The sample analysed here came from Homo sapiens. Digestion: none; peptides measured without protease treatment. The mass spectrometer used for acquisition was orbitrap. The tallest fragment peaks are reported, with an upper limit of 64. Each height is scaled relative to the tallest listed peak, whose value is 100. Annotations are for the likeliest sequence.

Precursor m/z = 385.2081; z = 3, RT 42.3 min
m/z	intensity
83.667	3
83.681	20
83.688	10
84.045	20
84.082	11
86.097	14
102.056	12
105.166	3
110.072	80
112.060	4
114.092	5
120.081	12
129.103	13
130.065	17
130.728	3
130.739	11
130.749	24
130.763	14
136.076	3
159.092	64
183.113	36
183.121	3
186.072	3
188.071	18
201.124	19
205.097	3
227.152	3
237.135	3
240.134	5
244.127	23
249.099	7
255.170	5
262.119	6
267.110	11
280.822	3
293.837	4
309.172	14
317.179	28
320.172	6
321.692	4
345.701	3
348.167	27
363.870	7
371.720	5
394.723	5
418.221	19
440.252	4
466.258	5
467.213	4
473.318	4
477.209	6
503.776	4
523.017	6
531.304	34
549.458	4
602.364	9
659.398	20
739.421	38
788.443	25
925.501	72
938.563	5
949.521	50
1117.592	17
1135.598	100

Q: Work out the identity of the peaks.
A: 205.097 y1 +W | 262.119 y2 +G | 418.221 y3 +R | 531.304 y4 +L | 659.398 y5 +K | 788.443 y6 +E | 394.723 y6++ | 925.501 y7 +H | 309.172 y7+++ | 949.521 b8 | 321.692 y5-NH3++ | 348.167 b3-H2O | 477.209 b4-H2O | 466.258 b8-H2O++ | 102.056 a1 | 201.124 a2 | 237.135 VH internal | 249.099 HE-H2O internal | 267.110 HE internal | 84.045 imm E-H2O | 84.082 imm K-NH3 | 86.097 imm L/I | 110.072 imm H | 159.092 imm W

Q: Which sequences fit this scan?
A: EVHEKLRGW (very strong)